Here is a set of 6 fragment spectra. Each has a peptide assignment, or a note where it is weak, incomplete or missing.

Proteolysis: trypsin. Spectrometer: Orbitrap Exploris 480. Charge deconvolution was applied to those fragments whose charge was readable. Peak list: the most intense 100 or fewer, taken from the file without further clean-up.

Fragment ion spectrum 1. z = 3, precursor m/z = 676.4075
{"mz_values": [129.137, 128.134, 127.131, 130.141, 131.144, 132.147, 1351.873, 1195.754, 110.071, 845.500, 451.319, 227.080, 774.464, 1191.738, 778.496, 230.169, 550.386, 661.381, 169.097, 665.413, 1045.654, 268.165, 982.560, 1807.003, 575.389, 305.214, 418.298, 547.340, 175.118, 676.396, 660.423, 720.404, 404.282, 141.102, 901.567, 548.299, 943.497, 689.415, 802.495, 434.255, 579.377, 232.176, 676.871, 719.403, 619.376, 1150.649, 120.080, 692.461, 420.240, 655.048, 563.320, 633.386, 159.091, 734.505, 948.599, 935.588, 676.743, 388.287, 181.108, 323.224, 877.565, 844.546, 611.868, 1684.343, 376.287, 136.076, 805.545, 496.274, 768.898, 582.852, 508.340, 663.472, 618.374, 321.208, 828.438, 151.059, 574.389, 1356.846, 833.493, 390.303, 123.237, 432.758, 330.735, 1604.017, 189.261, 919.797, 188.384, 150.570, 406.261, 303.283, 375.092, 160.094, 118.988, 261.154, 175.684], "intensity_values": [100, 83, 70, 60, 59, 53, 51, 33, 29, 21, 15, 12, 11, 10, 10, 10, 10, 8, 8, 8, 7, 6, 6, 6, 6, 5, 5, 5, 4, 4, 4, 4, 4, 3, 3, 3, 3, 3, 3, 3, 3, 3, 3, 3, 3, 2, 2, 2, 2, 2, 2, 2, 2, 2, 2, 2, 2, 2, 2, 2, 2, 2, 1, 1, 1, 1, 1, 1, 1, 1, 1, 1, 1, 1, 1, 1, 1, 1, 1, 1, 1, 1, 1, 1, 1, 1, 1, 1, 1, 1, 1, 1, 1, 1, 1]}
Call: (tmtpro)-DQLLAHPAVIDVK(tmtpro)
ID confidence: very strong
Also possible: none
Elemental formula: C80[13C]14H157N19[15N]4O25 | Share of listed intensity explained: 70% | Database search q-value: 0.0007
Labelled peaks: 110.071 = imm H; 127.131 = tag reporter; 128.134 = tag reporter; 129.137 = tag reporter; 130.141 = tag reporter; 131.144 = tag reporter; 132.147 = tag reporter; 268.165 = internal PAV; 305.214 = cleaved tag; 420.240 = b1; 451.319 = y1; 496.274 = internal PAVID; 548.299 = b2; 550.386 = y2; 582.852 = y8-H2O 2+; 618.374 = y9-H2O 2+; 633.386 = a3; 661.381 = b3; 665.413 = y3; 774.464 = b4; 778.496 = y4; 845.500 = b5; 877.565 = y5; 948.599 = y6; 982.560 = b6; 1045.654 = y7; 1150.649 = b8

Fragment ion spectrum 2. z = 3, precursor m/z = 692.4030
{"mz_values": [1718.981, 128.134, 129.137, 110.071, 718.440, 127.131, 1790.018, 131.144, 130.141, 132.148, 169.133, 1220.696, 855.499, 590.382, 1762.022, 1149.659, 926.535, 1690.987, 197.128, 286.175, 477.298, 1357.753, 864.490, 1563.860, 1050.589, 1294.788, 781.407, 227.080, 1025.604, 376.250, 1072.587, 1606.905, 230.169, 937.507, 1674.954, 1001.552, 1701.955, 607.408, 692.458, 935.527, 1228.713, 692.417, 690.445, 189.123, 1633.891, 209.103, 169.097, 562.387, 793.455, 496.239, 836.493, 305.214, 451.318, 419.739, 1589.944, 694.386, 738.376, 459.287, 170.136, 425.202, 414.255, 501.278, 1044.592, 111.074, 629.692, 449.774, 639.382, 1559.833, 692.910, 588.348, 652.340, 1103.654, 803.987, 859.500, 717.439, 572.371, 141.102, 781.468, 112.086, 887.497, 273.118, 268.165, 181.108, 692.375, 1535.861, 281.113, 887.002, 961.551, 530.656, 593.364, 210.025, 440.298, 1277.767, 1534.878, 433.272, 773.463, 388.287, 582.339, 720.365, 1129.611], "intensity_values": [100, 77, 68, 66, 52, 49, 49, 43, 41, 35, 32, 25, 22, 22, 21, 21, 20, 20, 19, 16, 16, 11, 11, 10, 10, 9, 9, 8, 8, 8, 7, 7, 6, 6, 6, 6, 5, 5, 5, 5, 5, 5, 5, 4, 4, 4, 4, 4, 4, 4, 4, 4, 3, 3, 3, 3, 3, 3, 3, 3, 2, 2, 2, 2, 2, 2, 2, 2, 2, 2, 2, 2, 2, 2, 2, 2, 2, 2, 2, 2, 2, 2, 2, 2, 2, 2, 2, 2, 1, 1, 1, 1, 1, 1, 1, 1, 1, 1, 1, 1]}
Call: (tmtpro)-ATLQHAVLRPPTEAPVA
ID confidence: very strong
Also possible: none
Elemental formula: C87[13C]7H156N24[15N]2O26 | Share of listed intensity explained: 86% | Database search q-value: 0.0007
Labelled peaks: 110.071 = imm H; 111.074 = imm H isotope; 112.086 = imm R-NH3; 127.131 = tag reporter; 128.134 = tag reporter; 129.137 = tag reporter; 130.141 = tag reporter; 131.144 = tag reporter; 132.148 = tag reporter; 141.102 = internal AP-CO; 169.097 = internal AP; 169.133 = internal PV-CO; 170.136 = internal PV-CO isotope; 181.108 = internal HA-CO; 189.123 = y2; 197.128 = internal PV; 209.103 = internal HA; 268.165 = y3-H2O; 286.175 = y3; 305.214 = cleaved tag; 376.250 = b1; 419.739 = b5-NH3 2+; 425.202 = internal PPTE; 440.298 = internal AVLR; 459.287 = b2-H2O; 477.298 = b2; 496.239 = internal PPTEA; 562.387 = a3; 572.371 = b3-H2O; 590.382 = b3; 639.382 = b9-NH3 2+; 690.445 = a4; 718.440 = b4; 781.407 = y8; 855.499 = b5; 887.002 = b14-NH3 2+; 887.497 = b14-NH3 2+ isotope; 926.535 = b6; 935.527 = b15-NH3 2+; 937.507 = y9; 1025.604 = b7; 1050.589 = y10; 1149.659 = y11; 1220.696 = y12; 1277.767 = b9-NH3; 1294.788 = b9; 1357.753 = y13; 1589.944 = b12; 1690.987 = a13; 1701.955 = b13-NH3; 1718.981 = b13; 1762.022 = a14; 1790.018 = b14

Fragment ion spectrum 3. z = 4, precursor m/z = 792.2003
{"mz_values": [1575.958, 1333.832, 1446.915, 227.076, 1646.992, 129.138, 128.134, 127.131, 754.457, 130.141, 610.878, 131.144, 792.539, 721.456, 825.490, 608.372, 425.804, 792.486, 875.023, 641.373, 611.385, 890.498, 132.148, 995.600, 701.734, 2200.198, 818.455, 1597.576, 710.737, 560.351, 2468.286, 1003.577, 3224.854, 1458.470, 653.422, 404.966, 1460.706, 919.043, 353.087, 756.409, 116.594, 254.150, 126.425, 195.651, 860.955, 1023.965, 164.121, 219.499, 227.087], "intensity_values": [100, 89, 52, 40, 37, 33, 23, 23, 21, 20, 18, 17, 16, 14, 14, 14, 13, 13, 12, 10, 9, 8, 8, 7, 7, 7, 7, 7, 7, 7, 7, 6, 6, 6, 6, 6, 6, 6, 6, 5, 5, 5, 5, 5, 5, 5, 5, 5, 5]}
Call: (tmtpro)-IK(tmtpro)PGDTLIESTSGNTGIALAMAAAVR
ID confidence: weak
Also possible: none
Labelled peaks: 127.131 = tag reporter; 128.134 = tag reporter; 129.138 = tag reporter; 130.141 = tag reporter; 131.144 = tag reporter; 132.148 = tag reporter; 425.804 = b2 2+; 560.351 = b5 2+; 610.878 = b6 2+; 611.385 = b6 2+ isotope; 1333.832 = b7; 1446.915 = b8; 1575.958 = b9

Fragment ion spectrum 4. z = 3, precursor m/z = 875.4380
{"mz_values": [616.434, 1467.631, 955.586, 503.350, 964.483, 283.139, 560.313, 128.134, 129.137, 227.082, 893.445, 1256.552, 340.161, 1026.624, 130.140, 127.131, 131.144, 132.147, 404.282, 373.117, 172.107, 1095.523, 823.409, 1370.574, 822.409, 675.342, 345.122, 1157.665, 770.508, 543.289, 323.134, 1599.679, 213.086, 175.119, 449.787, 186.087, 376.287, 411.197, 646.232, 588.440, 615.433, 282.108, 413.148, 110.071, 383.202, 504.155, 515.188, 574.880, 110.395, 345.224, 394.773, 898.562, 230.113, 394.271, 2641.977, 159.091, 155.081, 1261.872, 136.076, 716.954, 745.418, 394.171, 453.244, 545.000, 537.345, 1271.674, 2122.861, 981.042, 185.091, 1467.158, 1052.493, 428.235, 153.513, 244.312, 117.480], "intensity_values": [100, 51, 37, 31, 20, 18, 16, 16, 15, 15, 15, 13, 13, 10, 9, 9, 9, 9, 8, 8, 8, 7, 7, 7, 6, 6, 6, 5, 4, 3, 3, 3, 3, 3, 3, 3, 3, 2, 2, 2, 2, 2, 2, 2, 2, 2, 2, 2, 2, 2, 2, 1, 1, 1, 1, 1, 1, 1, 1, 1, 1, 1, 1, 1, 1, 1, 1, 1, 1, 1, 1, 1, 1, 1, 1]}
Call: (tmtpro)-VVLPGQGAMPDC(cam)MAAFDQSGLR
ID confidence: very strong
Also possible: none
Elemental formula: C106[13C]7H183N29[15N]2O34S3 | Share of listed intensity explained: 82% | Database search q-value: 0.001
Labelled peaks: 127.131 = tag reporter; 128.134 = tag reporter; 129.137 = tag reporter; 130.140 = tag reporter; 131.144 = tag reporter; 132.147 = tag reporter; 155.081 = internal PG; 175.119 = y1; 185.091 = internal PD-CO; 186.087 = internal GQ; 213.086 = internal PD; 283.139 = internal PGQ; 340.161 = internal PGQG; 345.224 = y3; 373.117 = internal PDC(cam); 376.287 = a1; 404.282 = b1; 411.197 = internal PGQGA; 503.350 = b2; 504.155 = internal MPDC(cam); 543.289 = y5-NH3; 560.313 = y5; 588.440 = a3; 616.434 = b3; 646.232 = internal PDC(cam)MAA; 675.342 = y6; 770.508 = b5; 822.409 = y7; 893.445 = y8; 898.562 = b6; 955.586 = b7; 964.483 = y9; 1026.624 = b8; 1095.523 = y10; 1157.665 = b9; 1370.574 = y12; 1467.631 = y13

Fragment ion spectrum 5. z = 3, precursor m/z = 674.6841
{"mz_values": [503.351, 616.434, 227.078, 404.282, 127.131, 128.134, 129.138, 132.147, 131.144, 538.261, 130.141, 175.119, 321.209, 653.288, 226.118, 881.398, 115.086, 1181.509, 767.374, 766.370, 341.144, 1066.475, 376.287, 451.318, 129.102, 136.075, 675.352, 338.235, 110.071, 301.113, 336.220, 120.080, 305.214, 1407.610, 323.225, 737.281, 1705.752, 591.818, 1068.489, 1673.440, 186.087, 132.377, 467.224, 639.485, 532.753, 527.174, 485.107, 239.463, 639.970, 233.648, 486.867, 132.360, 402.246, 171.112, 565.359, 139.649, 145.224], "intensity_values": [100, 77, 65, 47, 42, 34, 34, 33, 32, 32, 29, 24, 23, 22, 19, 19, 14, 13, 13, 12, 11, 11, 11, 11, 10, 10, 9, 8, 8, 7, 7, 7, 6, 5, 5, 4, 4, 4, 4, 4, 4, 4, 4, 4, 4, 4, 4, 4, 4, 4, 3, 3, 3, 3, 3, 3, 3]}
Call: (tmtpro)-VVIPQDGQDLDAYER
ID confidence: very strong
Also possible: none
Elemental formula: C82[13C]7H141N21[15N]2O30 | Share of listed intensity explained: 71% | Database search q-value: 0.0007
Labelled peaks: 127.131 = tag reporter; 128.134 = tag reporter; 129.138 = tag reporter; 130.141 = tag reporter; 131.144 = tag reporter; 132.147 = tag reporter; 136.075 = imm Y; 175.119 = y1; 186.087 = internal GQ; 226.118 = internal PQ; 301.113 = internal QDG; 305.214 = cleaved tag; 341.144 = internal PQD; 376.287 = a1; 404.282 = b1; 467.224 = y3; 503.351 = b2; 538.261 = y4; 616.434 = b3; 653.288 = y5; 766.370 = y6; 881.398 = y7; 1066.475 = y9; 1181.509 = y10

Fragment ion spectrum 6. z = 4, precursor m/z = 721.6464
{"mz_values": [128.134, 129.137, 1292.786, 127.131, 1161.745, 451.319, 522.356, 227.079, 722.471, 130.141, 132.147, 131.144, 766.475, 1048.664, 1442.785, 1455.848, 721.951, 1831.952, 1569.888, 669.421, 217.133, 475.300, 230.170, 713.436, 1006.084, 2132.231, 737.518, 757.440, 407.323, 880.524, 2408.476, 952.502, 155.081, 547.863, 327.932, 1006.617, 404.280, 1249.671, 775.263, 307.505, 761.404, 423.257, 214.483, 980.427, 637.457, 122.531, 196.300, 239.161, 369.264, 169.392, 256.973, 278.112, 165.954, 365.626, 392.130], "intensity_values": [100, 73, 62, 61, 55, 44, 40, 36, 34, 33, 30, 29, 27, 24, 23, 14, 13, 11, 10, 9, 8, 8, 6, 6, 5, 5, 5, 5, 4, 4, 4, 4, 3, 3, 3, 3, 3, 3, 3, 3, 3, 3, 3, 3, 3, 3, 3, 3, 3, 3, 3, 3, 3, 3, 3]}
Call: (tmtpro)-K(tmtpro)PDVIMYGGM(ox)DATGGPFAK(tmtpro)
ID confidence: very strong
Also possible: none
Elemental formula: C111[13C]21H210N24[15N]6O36S2 | Share of listed intensity explained: 75% | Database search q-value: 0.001
Labelled peaks: 127.131 = tag reporter; 128.134 = tag reporter; 129.137 = tag reporter; 130.141 = tag reporter; 131.144 = tag reporter; 132.147 = tag reporter; 155.081 = internal GP; 278.112 = internal YGG; 369.264 = b1 2+; 451.319 = y1; 475.300 = b3 2+; 522.356 = y2; 669.421 = y3; 737.518 = b1; 766.475 = y4; 880.524 = y6; 1048.664 = b4; 1161.745 = b5; 1292.786 = b6; 1455.848 = b7; 1569.888 = b9; 1831.952 = b11